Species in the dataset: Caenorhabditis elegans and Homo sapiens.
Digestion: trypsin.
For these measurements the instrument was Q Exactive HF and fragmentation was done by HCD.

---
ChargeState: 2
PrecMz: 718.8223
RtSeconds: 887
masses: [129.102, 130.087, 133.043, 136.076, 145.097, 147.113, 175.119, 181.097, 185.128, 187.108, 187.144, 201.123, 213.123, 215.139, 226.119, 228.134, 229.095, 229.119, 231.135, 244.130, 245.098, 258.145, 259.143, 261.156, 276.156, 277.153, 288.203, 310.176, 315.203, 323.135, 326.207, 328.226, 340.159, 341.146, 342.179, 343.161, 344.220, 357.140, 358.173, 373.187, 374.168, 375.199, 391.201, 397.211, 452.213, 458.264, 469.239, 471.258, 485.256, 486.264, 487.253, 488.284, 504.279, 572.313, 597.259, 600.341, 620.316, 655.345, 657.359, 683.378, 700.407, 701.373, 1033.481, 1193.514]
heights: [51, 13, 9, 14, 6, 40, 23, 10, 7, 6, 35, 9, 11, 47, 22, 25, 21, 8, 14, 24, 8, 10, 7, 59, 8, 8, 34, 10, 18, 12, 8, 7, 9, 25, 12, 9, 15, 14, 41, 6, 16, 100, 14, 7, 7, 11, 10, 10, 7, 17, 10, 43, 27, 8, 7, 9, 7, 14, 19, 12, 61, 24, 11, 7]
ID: GSVC(+57.02)SDSK(+58.01)QDPAK
Conf.: 0.35
Observed mass: 1435.630 Da
Marked peaks:
  147.113 y1
  315.203 y3
  1033.481 y9
  1193.514 y10
  597.259 y10²⁺
  244.130 b3
  129.102 y1-H2O
  130.087 y1-NH3
  201.123 y2-NH3
  226.119 b3-H2O
  133.043 immonium C(cam)